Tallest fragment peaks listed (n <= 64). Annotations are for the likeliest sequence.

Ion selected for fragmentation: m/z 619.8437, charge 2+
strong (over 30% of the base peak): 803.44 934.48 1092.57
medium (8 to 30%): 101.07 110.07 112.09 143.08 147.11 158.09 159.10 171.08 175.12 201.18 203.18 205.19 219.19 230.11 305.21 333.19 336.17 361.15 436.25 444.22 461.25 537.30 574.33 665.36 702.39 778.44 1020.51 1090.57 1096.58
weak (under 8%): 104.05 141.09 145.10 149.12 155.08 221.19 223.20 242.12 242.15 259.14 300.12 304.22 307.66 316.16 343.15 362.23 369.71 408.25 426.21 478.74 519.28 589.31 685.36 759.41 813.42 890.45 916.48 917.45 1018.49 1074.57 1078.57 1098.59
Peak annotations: [(175.12, "y1"), (333.19, "y3"), (461.25, "y4"), (574.33, "y5"), (702.39, "y6"), (803.44, "y7"), (436.25, "b1"), (537.30, "b2"), (665.36, "b3"), (778.44, "b4"), (158.09, "y1-NH3"), (259.14, "y2-NH3"), (316.16, "y3-NH3"), (444.22, "y4-NH3"), (685.36, "y6-NH3"), (408.25, "a1"), (101.07, "Imm-Q"), (104.05, "Imm-M"), (112.09, "Imm-R-NH3")]
Plausible peptides: {"(itraq8)-MTQLQGTR": "99%"}
Formula: C44[13C]7H91N16[15N]O16S
Calculated mass: 1237.6756 Da
Precursor error: -2.2 ppm
Intensity explained: 36%
Bonds covered: 6 of 7
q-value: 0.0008
Neutral mass: 1237.673 Da
Residues whose order the peaks leave open: G6-T7

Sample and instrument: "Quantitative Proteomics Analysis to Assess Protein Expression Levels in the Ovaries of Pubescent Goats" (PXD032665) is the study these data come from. Species sampled: Capra hircus. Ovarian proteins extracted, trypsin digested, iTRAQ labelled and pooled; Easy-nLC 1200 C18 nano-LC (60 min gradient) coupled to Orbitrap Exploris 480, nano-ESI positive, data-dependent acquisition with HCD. Experimental condition: strain: Anhui white goat; material: ovary; itraq mix: prepubertal and pubertal ovaries. Digestion of the proteins employed trypsin.